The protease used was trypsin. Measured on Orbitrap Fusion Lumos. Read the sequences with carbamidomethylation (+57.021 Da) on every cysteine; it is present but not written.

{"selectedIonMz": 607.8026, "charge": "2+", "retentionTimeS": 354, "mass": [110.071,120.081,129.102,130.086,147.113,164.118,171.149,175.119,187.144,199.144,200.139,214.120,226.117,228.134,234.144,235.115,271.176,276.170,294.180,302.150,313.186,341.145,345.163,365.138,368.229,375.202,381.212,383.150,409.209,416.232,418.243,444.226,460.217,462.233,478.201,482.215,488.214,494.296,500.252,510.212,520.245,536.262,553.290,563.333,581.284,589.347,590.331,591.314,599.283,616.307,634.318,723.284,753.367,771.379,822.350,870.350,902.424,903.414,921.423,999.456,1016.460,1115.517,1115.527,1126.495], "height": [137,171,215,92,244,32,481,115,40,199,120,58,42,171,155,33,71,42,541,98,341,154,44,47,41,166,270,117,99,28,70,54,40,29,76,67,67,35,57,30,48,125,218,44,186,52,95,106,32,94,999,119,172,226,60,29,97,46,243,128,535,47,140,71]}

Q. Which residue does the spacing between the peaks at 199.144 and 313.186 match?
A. Observed difference: 114.042. Matching residue: asparagine (N). Residue mass: 114.043.

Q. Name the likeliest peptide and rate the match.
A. VVNMHPQDFK
Reliability: 99%

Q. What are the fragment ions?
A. 110.071 is Imm-H; 120.081 is Imm-F; 129.102 is y1-H2O; 130.086 is y1-NH3; 147.113 is y1; 171.149 is a2; 199.144 is b2; 214.120 is internal-VN; 226.117 is internal-PQ; 276.170 is y2-H2O; 294.180 is y2; 313.186 is b3; 341.145 is internal-PQD; 383.150 is internal-NMH; 409.209 is y3; 416.232 is a4; 444.226 is b4; 478.201 is internal-HPQD; 482.215 is internal-VNMH; 488.214 is internal-PQDF; 520.245 is y4-NH3; 553.290 is a5; 581.284 is b5; 599.283 is precursor-NH3^2; 616.307 is y5-H2O; 634.318 is y5; 753.367 is y6-H2O; 771.379 is y6; 902.424 is y7; 903.414 is b8-H2O; 921.423 is b8; 1016.460 is y8; 1115.527 is y9

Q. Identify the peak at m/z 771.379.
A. That peak, m/z 771.379, is y6: the last 6 residues (HPQDFK), charge 1+.

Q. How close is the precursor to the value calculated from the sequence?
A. The error is -0.6 ppm relative to the theoretical m/z of 607.8030.